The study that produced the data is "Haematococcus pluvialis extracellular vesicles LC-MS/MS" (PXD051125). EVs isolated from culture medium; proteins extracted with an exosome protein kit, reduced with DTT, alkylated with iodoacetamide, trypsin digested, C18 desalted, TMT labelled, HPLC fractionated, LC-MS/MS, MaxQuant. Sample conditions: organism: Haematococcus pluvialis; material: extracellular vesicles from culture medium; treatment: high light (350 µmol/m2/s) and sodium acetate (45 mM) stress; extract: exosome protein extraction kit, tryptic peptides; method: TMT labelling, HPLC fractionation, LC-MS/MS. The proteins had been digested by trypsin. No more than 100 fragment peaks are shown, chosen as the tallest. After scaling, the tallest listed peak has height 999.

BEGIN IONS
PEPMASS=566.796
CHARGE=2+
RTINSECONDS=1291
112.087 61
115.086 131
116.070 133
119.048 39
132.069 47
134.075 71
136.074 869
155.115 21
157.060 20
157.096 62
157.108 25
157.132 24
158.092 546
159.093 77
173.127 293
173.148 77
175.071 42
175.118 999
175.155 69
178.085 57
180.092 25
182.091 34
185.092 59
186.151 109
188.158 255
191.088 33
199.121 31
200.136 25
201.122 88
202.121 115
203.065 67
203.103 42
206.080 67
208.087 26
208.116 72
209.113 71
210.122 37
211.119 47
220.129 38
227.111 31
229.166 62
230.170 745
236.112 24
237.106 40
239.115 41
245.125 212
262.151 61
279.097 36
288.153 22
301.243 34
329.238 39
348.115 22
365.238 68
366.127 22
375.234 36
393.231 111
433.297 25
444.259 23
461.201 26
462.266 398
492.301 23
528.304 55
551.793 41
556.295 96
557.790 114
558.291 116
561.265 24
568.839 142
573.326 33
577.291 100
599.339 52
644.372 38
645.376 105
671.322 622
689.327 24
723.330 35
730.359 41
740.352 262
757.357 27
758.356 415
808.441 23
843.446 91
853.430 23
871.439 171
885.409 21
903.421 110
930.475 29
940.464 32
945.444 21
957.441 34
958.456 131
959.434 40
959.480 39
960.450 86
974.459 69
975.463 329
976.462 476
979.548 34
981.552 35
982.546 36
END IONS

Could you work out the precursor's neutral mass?
Result 1131.577 Da; calc: (m/z − 1.00728) × 2.

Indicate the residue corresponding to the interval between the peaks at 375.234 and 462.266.
Here the gap is 87.032, a match for serine (S) with its residue mass of 87.032.

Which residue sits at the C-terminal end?
R, that is, arginine.

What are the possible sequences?
[TMT6plex]-YYDSLSR
Assignment confidence: 0.99

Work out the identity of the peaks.
175.118 y1 +R, 262.151 y2 +S, 375.234 y3 +L, 462.266 y4 +S, 577.291 y5 +D, 740.352 y6 +Y, 393.231 b1 +[TMT6plex]-Y, 556.295 b2 +Y, 671.322 b3 +D, 758.356 b4 +S, 871.439 b5 +L, 958.456 b6 +S, 157.108 y1-H2O, 158.092 y1-NH3, 245.125 y2-NH3, 444.259 y4-H2O, 723.330 y6-NH3, 853.430 b5-H2O, 940.464 b6-H2O, 365.238 a1, 528.304 a2, 730.359 a4, 843.446 a5, 930.475 a6, 557.790 parent-H2O^2, 558.291 parent-NH3^2, 173.127 internal SL-CO, 175.071 internal DS-CO, 201.122 internal SL, 203.065 internal DS, 279.097 internal YD, 288.153 internal SLS, 366.127 internal YDS, 112.087 immonium R-NH3, 136.074 immonium Y, 230.170 whole tag

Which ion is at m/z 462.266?
m/z 462.266 is labelled y4, which refers to the last 4 residues (SLSR), charge 1+.

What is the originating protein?
REJ domain-containing protein (HaLaN_28324, A0A6A0ABD8, Haematococcus lacustris), residues 84 to 90 (shared; other genes: 1).